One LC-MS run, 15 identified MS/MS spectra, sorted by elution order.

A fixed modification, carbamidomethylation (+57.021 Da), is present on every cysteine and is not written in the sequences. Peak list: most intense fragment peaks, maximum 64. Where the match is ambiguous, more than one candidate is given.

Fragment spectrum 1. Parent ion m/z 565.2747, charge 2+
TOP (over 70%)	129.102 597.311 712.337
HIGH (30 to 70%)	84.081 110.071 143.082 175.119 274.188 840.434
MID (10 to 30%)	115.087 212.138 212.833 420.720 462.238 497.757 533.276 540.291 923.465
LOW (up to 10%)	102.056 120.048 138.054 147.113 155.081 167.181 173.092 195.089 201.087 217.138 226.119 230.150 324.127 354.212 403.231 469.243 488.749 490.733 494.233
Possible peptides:
1. AAM(ox)KDGHEVR | secure
Chemical formula: C45H76N16O16S; Calculated mass: 1128.5346 Da; Cleavages seen: 8 of 9; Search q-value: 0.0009; Precursor neutral mass: 1128.535 Da
Ions assigned:
ion	m/z
y(5)	597.311
y(6)	712.337
y(2)	274.188
y(1)	175.119
imm. K-NH3	84.081
y(7)	840.434
b(2)	143.082
imm. H	110.071
a(2)	115.087
p-CH4SO++	533.276
y(8)-CH4SO++	462.238
y(7)++	420.720
y(4)	540.291
y(8)-CH4SO	923.465
b(3)-CH4SO	226.119
y(8)++	494.233
y(3)	403.231
b(5)-CH4SO	469.243
GH internal	195.089
imm. E	102.056
b(4)-CH4SO	354.212

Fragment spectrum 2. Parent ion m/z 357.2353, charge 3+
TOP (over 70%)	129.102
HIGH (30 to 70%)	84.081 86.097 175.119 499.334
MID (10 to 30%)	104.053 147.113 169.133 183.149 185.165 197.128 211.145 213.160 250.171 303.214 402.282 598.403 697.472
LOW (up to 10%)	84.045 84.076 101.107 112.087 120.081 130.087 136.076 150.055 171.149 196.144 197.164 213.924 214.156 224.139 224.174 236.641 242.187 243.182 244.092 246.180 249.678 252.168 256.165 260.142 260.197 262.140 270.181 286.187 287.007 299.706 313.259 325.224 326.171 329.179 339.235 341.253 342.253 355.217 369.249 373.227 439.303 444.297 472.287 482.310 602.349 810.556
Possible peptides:
1. MKIVVPVKR | secure
Chemical formula: C49H92N14O10S; Calculated mass: 1068.6842 Da; Cleavages seen: 7 of 8; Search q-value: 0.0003; Precursor neutral mass: 1068.684 Da
Ions assigned:
ion	m/z
imm. L/I	86.097
y(4)	499.334
imm. K-NH3	84.081
y(1)	175.119
imm. M	104.053
y(4)++	250.171
IV-CO internal	185.165
y(6)	697.472
IV internal	213.160
y(3)	402.282
y(5)	598.403
VP internal	197.128
y(2)	303.214
VP-CO internal	169.133
y(4)-NH3	482.310
b(5)++	286.187
b(2)	260.142
b(3)	373.227
PVK internal	325.224
KIV internal	341.253
imm. K	101.107
imm. R-NH3	112.087
y(7)	810.556
b(3)-H2O	355.217
KI internal	242.187
y(5)++	299.706

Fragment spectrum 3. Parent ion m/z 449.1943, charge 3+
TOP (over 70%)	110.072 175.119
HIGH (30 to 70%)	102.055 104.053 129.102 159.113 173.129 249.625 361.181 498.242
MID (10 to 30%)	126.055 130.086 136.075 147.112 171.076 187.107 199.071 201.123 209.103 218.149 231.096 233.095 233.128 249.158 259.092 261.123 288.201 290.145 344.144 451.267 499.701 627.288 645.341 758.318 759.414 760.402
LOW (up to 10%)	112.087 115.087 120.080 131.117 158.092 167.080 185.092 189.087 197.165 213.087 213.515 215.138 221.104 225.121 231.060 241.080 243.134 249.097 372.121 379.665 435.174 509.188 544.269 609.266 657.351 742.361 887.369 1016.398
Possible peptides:
1. ESIEEMEHADR | secure
Chemical formula: C53H84N16O23S; Calculated mass: 1344.5616 Da; Cleavages seen: 8 of 10; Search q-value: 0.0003; Precursor neutral mass: 1344.561 Da
Ions assigned:
ion	m/z
imm. H	110.072
y(1)	175.119
y(3)	361.181
y(4)	498.242
a(1)	102.055
SI-CO internal	173.129
y(4)++	249.625
imm. M	104.053
y(6)	758.318
y(5)	627.288
EE internal	259.092
SI internal	201.123
y(8)-H2O++	499.701
EE-CO internal	231.096
HA internal	209.103
y(2)	290.145
b(2)-H2O	199.071
y(7)-H2O++	435.174
IE internal	243.134
EE-H2O internal	241.080
y(5)-H2O	609.266
a(2)	189.087
IE-CO internal	215.138
imm. R-NH3	112.087
y(7)	887.369
y(6)++	379.665
IE-H2O internal	225.121
y(8)	1016.398
y(1)-NH3	158.092

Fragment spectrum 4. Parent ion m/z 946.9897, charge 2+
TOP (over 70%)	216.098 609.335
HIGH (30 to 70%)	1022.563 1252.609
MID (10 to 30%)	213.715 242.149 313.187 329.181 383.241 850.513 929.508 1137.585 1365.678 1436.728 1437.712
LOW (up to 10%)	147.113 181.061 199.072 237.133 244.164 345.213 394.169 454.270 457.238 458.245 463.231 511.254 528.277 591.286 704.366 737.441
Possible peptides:
1. SQLQALDDGDLKPEHVK | secure
Chemical formula: C81H133N23O29; Calculated mass: 1891.9640 Da; Cleavages seen: 11 of 16; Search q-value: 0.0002; Precursor neutral mass: 1891.965 Da
Ions assigned:
ion	m/z
b(2)	216.098
y(5)	609.335
y(9)	1022.563
y(11)	1252.609
b(3)	329.181
y(13)	1436.728
LQA internal	313.187
y(10)	1137.585
y(7)	850.513
QL internal	242.149
y(3)	383.241
b(5)-NH3	511.254
b(2)-NH3	199.072
PEHV internal	463.231
HV internal	237.133
b(5)	528.277
y(1)	147.113
b(4)	457.238

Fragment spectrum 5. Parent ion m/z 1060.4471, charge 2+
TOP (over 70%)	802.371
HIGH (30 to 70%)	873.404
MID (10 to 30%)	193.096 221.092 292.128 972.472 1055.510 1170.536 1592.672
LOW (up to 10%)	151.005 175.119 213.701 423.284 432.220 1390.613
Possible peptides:
1. GYAATSDGYDM(ox)VAPSGEGAER | probable
Chemical formula: C87H130N24O36S; Calculated mass: 2118.8800 Da; Cleavages seen: 7 of 20; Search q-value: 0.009; Precursor neutral mass: 2118.880 Da
Ions assigned:
ion	m/z
y(8)	802.371
y(9)	873.404
y(11)-CH4SO	1055.510
b(2)	221.092
b(3)	292.128
y(10)	972.472
y(16)-CH4SO	1592.672
a(2)	193.096
y(12)-CH4SO	1170.536
y(4)	432.220
y(14)-CH4SO	1390.613
y(1)	175.119

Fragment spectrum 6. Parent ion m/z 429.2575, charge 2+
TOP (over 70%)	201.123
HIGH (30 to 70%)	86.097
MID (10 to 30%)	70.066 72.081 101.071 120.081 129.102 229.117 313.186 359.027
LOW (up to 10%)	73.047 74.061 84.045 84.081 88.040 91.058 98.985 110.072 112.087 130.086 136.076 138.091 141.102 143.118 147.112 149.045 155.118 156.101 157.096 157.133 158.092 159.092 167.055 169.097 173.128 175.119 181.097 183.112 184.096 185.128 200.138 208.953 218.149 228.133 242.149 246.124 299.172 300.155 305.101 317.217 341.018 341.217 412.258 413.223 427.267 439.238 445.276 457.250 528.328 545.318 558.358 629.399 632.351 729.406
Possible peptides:
1. DLAIQVAK | probable
Chemical formula: C38H68N10O12; Calculated mass: 856.5018 Da; Cleavages seen: 6 of 7; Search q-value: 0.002; Precursor neutral mass: 856.500 Da
Ions assigned:
ion	m/z
a(2)	201.123
imm. L/I	86.097
imm. V	72.081
AIQ internal	313.186
b(2)	229.117
y(1)-H2O	129.102
imm. Q	101.071
LA-CO internal	157.133
y(1)	147.112
y(2)	218.149
y(3)	317.217
y(6)	629.399
IQ internal	242.149
LA internal	185.128
imm. K-NH3	84.081
AIQV internal	412.258
y(2)-H2O	200.138
imm. Q-NH3	84.045
y(5)	558.358
y(4)	445.276
QV internal	228.133
y(4)-H2O	427.267
a(1)	88.040
y(1)-NH3	130.086
QVA internal	299.172
b(3)	300.155
IQV internal	341.217
Further peaks fit a co-eluting peptide: RAGATVPSWLAR [z=3] - y(1) 175.119, b(5) 457.250, y(4) 545.318, y(5) 632.351, y(6) 729.406

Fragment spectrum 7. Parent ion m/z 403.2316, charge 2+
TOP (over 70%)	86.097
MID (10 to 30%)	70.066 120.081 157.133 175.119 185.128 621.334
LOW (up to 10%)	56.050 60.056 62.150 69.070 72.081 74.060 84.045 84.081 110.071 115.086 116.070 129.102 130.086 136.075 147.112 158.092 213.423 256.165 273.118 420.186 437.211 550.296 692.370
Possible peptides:
1. LAAIFDR | secure
Chemical formula: C37H60N10O10; Calculated mass: 804.4494 Da; Cleavages seen: 5 of 6; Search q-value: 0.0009; Precursor neutral mass: 804.449 Da
Ions assigned:
ion	m/z
imm. L/I	86.097
a(2)	157.133
y(1)	175.119
imm. F	120.081
b(2)	185.128
y(5)	621.334
y(3)	437.211
y(2)-NH3	273.118
y(1)-NH3	158.092
b(3)	256.165
y(6)	692.370
y(3)-NH3	420.186
y(4)	550.296

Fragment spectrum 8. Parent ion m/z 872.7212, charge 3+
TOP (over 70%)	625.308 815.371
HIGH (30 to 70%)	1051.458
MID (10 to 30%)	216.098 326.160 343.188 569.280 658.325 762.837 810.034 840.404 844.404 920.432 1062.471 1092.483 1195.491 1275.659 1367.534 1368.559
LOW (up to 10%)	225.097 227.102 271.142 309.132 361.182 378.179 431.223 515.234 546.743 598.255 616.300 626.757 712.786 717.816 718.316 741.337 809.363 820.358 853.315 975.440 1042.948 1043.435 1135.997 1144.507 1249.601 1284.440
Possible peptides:
1. GDWRPEVHDCDGLSMWTGRGER | probable
Chemical formula: C109H162N36O36S2; Calculated mass: 2615.1394 Da; Cleavages seen: 11 of 21; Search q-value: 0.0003; Precursor neutral mass: 2615.142 Da
Ions assigned:
ion	m/z
y(20)+++	815.371
y(11)++	625.308
y(18)++	1051.458
y(13)++	762.837
WR internal	343.188
b(9)	1092.483
b(11)	1367.534
y(9)-NH3	1062.471
WRPE internal	569.280
y(7)-NH3	844.404
y(6)-NH3	658.325
b(7)	840.404
b(6)	741.337
y(11)	1249.601
b(4)	515.234
PE internal	227.102
y(18)-NH3++	1042.948
y(8)-NH3	975.440
y(3)	361.182
y(14)++	820.358
b(10)++	626.757
b(9)++	546.743
y(11)-H2O++	616.300
y(7)++	431.223
b(12)++	712.786

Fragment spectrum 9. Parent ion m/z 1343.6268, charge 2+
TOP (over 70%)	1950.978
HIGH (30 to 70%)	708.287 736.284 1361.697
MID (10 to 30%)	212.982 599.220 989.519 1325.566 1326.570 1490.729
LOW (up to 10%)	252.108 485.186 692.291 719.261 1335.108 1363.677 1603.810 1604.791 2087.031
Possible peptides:
1. MESHNHPSYIEPFQGAATGVGGIMR | probable
Chemical formula: C116H176N34O36S2; Calculated mass: 2685.2428 Da; Cleavages seen: 7 of 24; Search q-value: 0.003; Precursor neutral mass: 2685.239 Da
Ions assigned:
ion	m/z
y(19)	1950.978
y(14)	1361.697
b(6)	736.284
a(6)	708.287
y(15)	1490.729
b(5)	599.220
b(11) isotope	1326.570
y(11)	989.519
b(11)	1325.566
y(16)	1603.810
p-NH3++	1335.108
b(6)-NH3	719.261
b(4)	485.186
HN internal	252.108

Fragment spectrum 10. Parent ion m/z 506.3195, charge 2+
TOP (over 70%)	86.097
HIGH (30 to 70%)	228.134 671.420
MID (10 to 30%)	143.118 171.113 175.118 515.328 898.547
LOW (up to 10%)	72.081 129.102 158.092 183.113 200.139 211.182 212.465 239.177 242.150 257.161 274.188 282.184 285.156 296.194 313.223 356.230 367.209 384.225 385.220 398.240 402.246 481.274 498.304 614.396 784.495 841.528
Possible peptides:
1. IGGLGVLQVR | secure
Chemical formula: C45H82N14O12; Calculated mass: 1010.6237 Da; Cleavages seen: 9 of 9; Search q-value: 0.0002; Precursor neutral mass: 1010.624 Da
Ions assigned:
ion	m/z
imm. L/I	86.097
y(6)	671.420
b(3)	228.134
y(9)	898.547
b(2)	171.113
y(4)	515.328
y(1)	175.118
a(2)	143.118
y(8)	841.528
LQ internal	242.150
y(5)	614.396
GGLG internal	285.156
a(3)	200.139
y(3)	402.246
y(2)-NH3	257.161
y(3)-NH3	385.220
y(2)	274.188
y(1)-NH3	158.092
y(7)	784.495
y(4)-NH3	498.304
b(5)	398.240
imm. V	72.081

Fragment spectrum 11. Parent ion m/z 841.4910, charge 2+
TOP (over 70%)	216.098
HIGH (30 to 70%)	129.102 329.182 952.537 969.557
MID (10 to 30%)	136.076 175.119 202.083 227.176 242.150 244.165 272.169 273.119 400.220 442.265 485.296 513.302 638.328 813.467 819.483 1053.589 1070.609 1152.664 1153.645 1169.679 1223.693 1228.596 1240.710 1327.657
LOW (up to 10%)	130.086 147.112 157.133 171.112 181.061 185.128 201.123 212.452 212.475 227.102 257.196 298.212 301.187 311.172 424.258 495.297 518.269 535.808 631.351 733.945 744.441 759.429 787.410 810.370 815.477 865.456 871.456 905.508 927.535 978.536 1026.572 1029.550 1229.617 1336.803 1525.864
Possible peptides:
1. SQLLAVTPISPFRPR | secure
Chemical formula: C77H128N22O20; Calculated mass: 1680.9675 Da; Cleavages seen: 9 of 14; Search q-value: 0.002; Precursor neutral mass: 1680.967 Da
Ions assigned:
ion	m/z
b(2)	216.098
b(3)	329.182
y(8)	969.557
y(8)-NH3	952.537
y(1)	175.119
y(9)	1070.609
y(9)-NH3	1053.589
y(11)-NH3	1223.693
QL internal	242.150
y(11)	1240.710
y(10)	1169.679
b(5)	513.302
b(4)	442.265
y(2)	272.169
LL internal	227.176
LLA internal	298.212
y(6)	759.429
AV internal	171.112
y(13)++	733.945
b(4)-H2O	424.258
LA-CO internal	157.133
VT internal	201.123
a(3)	301.187
LA internal	185.128
b(3)-H2O	311.172
y(9)++	535.808
b(5)-H2O	495.297

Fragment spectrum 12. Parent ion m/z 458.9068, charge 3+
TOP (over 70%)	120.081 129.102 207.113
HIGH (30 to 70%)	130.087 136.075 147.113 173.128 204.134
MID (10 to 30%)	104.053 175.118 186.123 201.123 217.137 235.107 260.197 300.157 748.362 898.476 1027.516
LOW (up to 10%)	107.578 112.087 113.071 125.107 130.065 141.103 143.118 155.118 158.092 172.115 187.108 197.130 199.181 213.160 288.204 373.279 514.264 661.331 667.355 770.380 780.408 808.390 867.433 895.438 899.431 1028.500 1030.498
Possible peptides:
1. LSFEIRDFYGK | secure
Chemical formula: C65H95N15O18; Calculated mass: 1373.6980 Da; Cleavages seen: 6 of 10; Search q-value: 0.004; Precursor neutral mass: 1373.699 Da
Ions assigned:
ion	m/z
imm. F	120.081
y(1)-H2O	129.102
SF-CO internal	207.113
y(1)-NH3	130.087
imm. Y	136.075
y(1)	147.113
y(2)	204.134
a(2)	173.128
b(2)	201.123
y(2)-H2O	186.123
SF internal	235.107
y(7)	898.476
y(8)	1027.516
y(2)-NH3	187.108
imm. R-NH3	112.087
y(4)	514.264

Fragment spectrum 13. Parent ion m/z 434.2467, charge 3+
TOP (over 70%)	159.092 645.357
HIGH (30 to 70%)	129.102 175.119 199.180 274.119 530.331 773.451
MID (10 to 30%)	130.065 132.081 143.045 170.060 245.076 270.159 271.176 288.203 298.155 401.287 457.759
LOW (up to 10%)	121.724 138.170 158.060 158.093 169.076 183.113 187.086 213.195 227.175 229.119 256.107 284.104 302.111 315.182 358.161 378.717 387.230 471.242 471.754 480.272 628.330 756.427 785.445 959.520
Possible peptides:
1. LLDWKDEILR | secure
Chemical formula: C60H97N15O17; Calculated mass: 1299.7187 Da; Cleavages seen: 8 of 9; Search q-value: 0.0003; Precursor neutral mass: 1299.718 Da
Ions assigned:
ion	m/z
y(5)	645.357
imm. W	159.092
y(6)	773.451
a(2)	199.180
y(4)	530.331
y(1)	175.119
DW-CO internal	274.119
y(3)	401.287
y(2)-NH3	271.176
DE internal	245.076
y(2)	288.203
DEI internal	358.161
y(5)-NH3	628.330
y(6)-NH3++	378.717
b(2)	227.175
y(6)++	387.230
y(7)++	480.272
LD internal	229.119
y(1)-NH3	158.093
y(6)-NH3	756.427
y(7)-NH3++	471.754
DEIL internal	471.242
DW internal	302.111
WK internal	315.182

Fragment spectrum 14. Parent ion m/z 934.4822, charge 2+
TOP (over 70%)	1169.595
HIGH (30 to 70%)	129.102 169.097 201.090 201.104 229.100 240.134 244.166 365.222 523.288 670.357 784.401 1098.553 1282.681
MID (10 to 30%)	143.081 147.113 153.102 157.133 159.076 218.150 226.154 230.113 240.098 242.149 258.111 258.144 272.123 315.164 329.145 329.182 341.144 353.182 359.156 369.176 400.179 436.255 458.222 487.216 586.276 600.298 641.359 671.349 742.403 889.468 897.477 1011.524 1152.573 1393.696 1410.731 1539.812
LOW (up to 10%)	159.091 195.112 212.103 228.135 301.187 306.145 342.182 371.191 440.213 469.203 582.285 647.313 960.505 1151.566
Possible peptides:
1. VSAAEQLASNLNFSAFAK | secure
Chemical formula: C83H130N22O27; Calculated mass: 1866.9476 Da; Cleavages seen: 15 of 17; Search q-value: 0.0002; Precursor neutral mass: 1866.950 Da
Ions assigned:
ion	m/z
y(11)	1169.595
b(3)-H2O	240.134
y(10)	1098.553
y(5)	523.288
y(12)	1282.681
y(7)	784.401
y(1)-H2O	129.102
y(6)	670.357
y(3)	365.222
b(2)-H2O	169.097
y(4)	436.255
y(9)	1011.524
AEQ internal	329.145
y(1)	147.113
y(8)	897.477
b(3)	258.144
y(2)	218.150
SAA internal	230.113
SAAE internal	359.156
y(13)-NH3	1393.696
EQL-H2O internal	353.182
b(4)	329.182
b(6)	586.276
AAE internal	272.123
b(5)	458.222
y(13)	1410.731
SA internal	159.076
y(11)-NH3	1152.573
QL internal	242.149
SNL internal	315.164
AA internal	143.081
AAEQ internal	400.179
y(11)-H2O	1151.566
b(5)-H2O	440.213
SAA-H2O internal	212.103
NL internal	228.135
FSA internal	306.145
EQL internal	371.191
a(4)	301.187

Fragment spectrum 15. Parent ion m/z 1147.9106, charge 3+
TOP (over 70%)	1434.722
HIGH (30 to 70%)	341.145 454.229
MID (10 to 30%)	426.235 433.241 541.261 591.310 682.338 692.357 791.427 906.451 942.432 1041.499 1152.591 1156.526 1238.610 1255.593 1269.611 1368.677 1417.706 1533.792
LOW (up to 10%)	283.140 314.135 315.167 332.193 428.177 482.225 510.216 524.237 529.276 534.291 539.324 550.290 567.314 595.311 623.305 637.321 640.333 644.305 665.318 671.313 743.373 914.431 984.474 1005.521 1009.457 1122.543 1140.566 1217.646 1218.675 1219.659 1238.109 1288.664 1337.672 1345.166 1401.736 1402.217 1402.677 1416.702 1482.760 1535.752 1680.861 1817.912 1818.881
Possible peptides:
1. VSPENLIDVGAEITADHFVPGQFVDVTGTTQGK | secure
Chemical formula: C152H237N39O52; Calculated mass: 3440.7100 Da; Cleavages seen: 16 of 32; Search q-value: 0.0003; Precursor neutral mass: 3440.710 Da
Ions assigned:
ion	m/z
y(14)	1434.722
PEN internal	341.145
PENL internal	454.229
y(7)	692.357
y(6)	591.310
y(8)	791.427
y(9)	906.451
y(15)	1533.792
y(24)++ isotope	1238.610
PENLID internal	682.338
y(14)-NH3	1417.706
y(4)	433.241
y(11)	1152.591
y(14)-H2O	1416.702
PENLI internal	567.314
PGQFVD internal	644.305
b(6)	640.333
y(10)	1005.521
b(5)-NH3	510.216
y(16)	1680.861
y(3)	332.193
y(26)++	1345.166
b(6)-NH3	623.305
y(3)-NH3	315.167
SPEN internal	428.177
SPE internal	314.135
PGQ internal	283.140
y(24)++	1238.109
y(17)	1817.912
y(5)	534.291
PGQFV internal	529.276

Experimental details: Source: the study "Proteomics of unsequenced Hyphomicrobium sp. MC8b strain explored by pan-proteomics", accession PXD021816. Taxonomy: Hyphomicrobium sp. MC8b. Differential label-free shotgun proteomics of the unsequenced dichloromethane-degrading bacterium Hyphomicrobium sp. MC8b grown with dichloromethane or methanol as sole carbon source (five biological replicates each in the study), searched against a pan-proteome database of 13 Hyphomicrobium genomes. The aim was to identify proteins needed for dichloromethane degradation, notably the DcmA dehalogenase. Experimental condition: strain: MC8b; material: cells; medium: mineral minimal medium; time: exponential phase; genome: PRJEB40967. The proteins underwent trypsin digestion. The instrument in this experiment was Q Exactive HF.